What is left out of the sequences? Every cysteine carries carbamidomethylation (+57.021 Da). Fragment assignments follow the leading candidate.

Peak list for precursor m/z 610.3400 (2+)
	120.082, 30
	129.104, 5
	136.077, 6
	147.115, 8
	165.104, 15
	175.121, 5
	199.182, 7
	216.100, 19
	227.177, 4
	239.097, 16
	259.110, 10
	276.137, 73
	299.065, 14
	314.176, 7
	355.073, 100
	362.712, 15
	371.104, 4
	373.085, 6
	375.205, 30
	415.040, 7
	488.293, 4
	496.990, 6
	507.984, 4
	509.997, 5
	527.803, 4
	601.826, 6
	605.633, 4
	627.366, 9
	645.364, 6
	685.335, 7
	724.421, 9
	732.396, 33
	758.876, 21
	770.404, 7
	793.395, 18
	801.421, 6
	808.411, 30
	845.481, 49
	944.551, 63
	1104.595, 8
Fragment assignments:
147.115 y(1) +K
645.364 y(5)
732.396 y(6) +S
845.481 y(7) +I
944.551 y(8) +V
276.137 b(2) +FQ
375.205 b(3) +V
488.293 b(4) +I
129.104 y(1)-H2O
314.176 y(5)-H2O 2+
527.803 y(9)-H2O 2+
259.110 b(2)-NH3
601.826 precursor-NH3 2+
120.082 immonium F
Ranking: {"FQVISEQLQK": "99%"}
Chemical formula: C55H90N14O17; Share of listed intensity explained: 48%; Bonds covered: 5 of 9; From protein: Vasculin (GPBP1, Q86WP2); Residues: 415-424

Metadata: The sample under study is from Homo sapiens. Fragmented by HCD.